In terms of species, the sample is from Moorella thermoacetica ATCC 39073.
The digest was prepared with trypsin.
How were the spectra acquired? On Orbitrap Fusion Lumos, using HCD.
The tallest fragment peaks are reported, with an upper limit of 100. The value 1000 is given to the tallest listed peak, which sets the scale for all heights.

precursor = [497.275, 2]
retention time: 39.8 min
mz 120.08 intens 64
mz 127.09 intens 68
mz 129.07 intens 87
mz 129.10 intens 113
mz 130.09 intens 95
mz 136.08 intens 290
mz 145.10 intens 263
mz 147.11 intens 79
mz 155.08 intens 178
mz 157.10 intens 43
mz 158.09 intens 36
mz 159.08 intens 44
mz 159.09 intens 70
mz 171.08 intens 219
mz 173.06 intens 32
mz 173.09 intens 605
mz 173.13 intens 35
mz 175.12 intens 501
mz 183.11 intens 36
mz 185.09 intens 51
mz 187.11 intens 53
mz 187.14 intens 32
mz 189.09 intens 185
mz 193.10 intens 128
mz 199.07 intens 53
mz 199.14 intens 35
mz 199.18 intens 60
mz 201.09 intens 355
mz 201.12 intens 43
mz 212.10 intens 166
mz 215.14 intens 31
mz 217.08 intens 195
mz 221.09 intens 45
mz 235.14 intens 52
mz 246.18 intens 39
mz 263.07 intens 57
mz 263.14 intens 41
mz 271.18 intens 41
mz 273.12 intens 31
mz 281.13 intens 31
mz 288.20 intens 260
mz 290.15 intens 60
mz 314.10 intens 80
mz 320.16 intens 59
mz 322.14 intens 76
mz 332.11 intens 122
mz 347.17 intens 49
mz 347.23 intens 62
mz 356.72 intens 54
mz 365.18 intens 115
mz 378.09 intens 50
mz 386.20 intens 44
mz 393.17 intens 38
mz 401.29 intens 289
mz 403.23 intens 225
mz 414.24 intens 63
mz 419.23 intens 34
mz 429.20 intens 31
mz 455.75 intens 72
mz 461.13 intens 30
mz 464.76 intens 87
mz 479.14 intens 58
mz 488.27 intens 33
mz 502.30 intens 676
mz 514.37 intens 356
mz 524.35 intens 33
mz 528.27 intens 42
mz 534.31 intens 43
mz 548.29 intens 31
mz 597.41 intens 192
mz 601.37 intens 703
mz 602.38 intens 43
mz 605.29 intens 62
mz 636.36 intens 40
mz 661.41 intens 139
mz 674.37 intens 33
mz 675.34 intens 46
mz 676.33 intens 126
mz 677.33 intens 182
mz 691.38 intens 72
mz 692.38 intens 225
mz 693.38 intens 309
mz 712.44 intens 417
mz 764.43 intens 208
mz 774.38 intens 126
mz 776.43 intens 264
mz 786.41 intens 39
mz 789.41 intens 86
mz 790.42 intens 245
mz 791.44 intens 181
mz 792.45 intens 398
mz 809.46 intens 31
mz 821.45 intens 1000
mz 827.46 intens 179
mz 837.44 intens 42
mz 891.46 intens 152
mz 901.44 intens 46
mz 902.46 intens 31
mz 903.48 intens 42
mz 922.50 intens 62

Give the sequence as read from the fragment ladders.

Charge 2+ and m/z 497.275 put the neutral mass of the precursor at 992.535 Da.

The y series is read from the C-terminus and starts from water plus a proton (19.018):
y1 175.12: +156.10 = R
y2 290.15: +115.03 = D
y3 403.23: +113.08 = L/I
y4 502.30: +99.07 = V
y5 601.37: +99.07 = V
y6 764.43: +163.06 = Y
y7 821.45: +57.02 = G
y8 922.50: +101.05 = T
Difference between MH+ and the last y ion: 71.04 = A

b fragments, read from the N-terminus, starting with one proton (1.007):
b2 173.09: +172.08 = a gap that could be A + T
b4 393.17: +220.08 = a gap that could be G + Y

Spectrum assigned to ATGYVVLDR (calc. 992.529 Da). Telling L from I takes more than these masses.

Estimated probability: 99%
Fragment assignments: 136.08 -> imm. Y; 145.10 -> a2; 155.08 -> b2-H2O; 158.09 -> y1-NH3; 173.09 -> b2; 175.12 -> y1; 212.10 -> b3-H2O; 273.12 -> y2-NH3; 290.15 -> y2; 320.16 -> GYV internal; 322.14 -> TGY internal; 365.18 -> a4; 386.20 -> y3-NH3; 393.17 -> b4; 403.23 -> y3; 419.23 -> GYVV internal; 488.27 -> precursor-H2O++; 502.30 -> y4; 601.37 -> y5; 764.43 -> y6; 821.45 -> y7; 922.50 -> y8